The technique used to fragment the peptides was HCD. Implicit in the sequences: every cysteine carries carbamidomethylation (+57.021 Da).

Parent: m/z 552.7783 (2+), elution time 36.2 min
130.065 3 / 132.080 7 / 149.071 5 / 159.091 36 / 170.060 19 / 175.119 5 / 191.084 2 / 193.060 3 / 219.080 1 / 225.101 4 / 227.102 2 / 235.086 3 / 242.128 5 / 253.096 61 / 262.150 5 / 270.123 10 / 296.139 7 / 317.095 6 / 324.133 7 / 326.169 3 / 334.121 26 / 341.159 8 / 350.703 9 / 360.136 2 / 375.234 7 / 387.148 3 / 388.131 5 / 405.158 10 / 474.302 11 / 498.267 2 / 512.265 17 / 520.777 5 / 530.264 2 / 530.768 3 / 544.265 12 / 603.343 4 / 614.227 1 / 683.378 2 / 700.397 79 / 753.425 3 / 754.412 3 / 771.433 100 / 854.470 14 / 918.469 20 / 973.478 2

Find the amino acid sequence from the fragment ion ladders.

The precursor has m/z 552.7783 and charge 2+, which gives a neutral mass of 1103.542 Da.

y ions: C-terminus first, starting mass water plus a proton (19.018):
y1 175.119: +156.101 = R
y2 262.150: +87.031 = S
y3 375.234: +113.084 = L/I
y4 474.302: +99.068 = V
y5 603.343: +129.041 = E
y6 700.397: +97.054 = P
y7 771.433: +71.036 = A
y8 918.469: +147.036 = M(+15.99)
What remains between the final y ion and the whole peptide (MH+)? 186.08 = W

The b ions, taken from the N-terminus, build up from a proton (1.007):
b2 334.121: +333.114 = a gap consistent with M(+15.99) + W
b3 405.158: +71.037 = A

Assigned peptide WM[+15.9949]APEVISR, theoretical mass 1103.543 Da. The masses do not tell L from I, so that choice is not read from the ladders.

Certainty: 99%
Annotation: immonium W = 159.091 | y1 = 175.119 | int M[+15.9949]A-28 = 191.084 | int M[+15.9949]A = 219.080 | int PE = 227.102 | y2 = 262.150 | b2-64 = 270.123 | int PEV = 326.169 | b2 = 334.121 | b3-64 = 341.159 | y6(2+) = 350.703 | y3 = 375.234 | b3-18 = 387.148 | b3 = 405.158 | y4 = 474.302 | p-64(2+) = 520.777 | p-17(2+) = 544.265 | y5 = 603.343 | y6 = 700.397 | y7-18 = 753.425 | y7-17 = 754.412 | y7 = 771.433 | y8-64 = 854.470 | y8 = 918.469